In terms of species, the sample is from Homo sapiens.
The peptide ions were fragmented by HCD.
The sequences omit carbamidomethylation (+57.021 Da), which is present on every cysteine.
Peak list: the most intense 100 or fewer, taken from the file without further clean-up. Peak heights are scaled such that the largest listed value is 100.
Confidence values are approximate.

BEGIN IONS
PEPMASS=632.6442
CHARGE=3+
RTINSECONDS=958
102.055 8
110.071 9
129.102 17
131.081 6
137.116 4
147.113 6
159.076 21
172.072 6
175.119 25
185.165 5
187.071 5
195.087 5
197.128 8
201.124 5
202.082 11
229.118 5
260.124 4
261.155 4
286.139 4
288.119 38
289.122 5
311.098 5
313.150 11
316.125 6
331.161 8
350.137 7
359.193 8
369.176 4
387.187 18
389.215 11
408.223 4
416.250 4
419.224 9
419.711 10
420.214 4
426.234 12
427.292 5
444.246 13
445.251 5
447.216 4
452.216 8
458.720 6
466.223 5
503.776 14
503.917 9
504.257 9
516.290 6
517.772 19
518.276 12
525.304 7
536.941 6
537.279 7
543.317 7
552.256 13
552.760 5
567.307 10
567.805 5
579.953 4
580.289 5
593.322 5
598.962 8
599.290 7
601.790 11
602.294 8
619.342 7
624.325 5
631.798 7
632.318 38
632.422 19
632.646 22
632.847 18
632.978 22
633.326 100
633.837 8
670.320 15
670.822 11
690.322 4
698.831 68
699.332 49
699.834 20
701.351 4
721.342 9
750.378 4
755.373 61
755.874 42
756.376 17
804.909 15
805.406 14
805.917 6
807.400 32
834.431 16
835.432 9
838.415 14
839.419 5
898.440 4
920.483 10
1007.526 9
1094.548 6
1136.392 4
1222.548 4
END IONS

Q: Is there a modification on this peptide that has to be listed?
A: The answer is no.

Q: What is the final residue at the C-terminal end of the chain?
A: That is arginine (R).

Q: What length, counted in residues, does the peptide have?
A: Length: 18 residues.

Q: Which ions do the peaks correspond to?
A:
y1 +R: 175.119
y3 +VD: 389.215
y8(2+): 452.216
y10(2+) +AE: 552.256
y11(2+) +V: 601.790
y12(2+) +H: 670.320
y13(2+) +G: 698.831
y14(2+) +I: 755.373
y15(2+) +V: 804.909
y15(3+): 536.941
y16(3+) +E: 579.953
y17(3+) +G: 598.962
b2 +TG: 159.076
b3 +E: 288.119
b4 +V: 387.187
y13-NH3(2+): 690.322
b4-H2O: 369.176
a2: 131.081
a3: 260.124
a4: 359.193
precursor(3+): 632.646
internal-GEV: 286.139
E immonium: 102.055
H immonium: 110.071
b3+i: 289.122
y15(3+)+i: 537.279
y10(2+)+i: 552.760
y16(3+)+i: 580.289
y11(2+)+i: 602.294
precursor(3+)+i: 632.978
y12(2+)+i: 670.822
y13(2+)+i: 699.332
y13(2+)+2i: 699.834
y14(2+)+i: 755.874
y14(2+)+2i: 756.376
y15(2+)+i: 805.406

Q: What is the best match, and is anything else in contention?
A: TGEVIGHVAEGDRADVDR (0.99)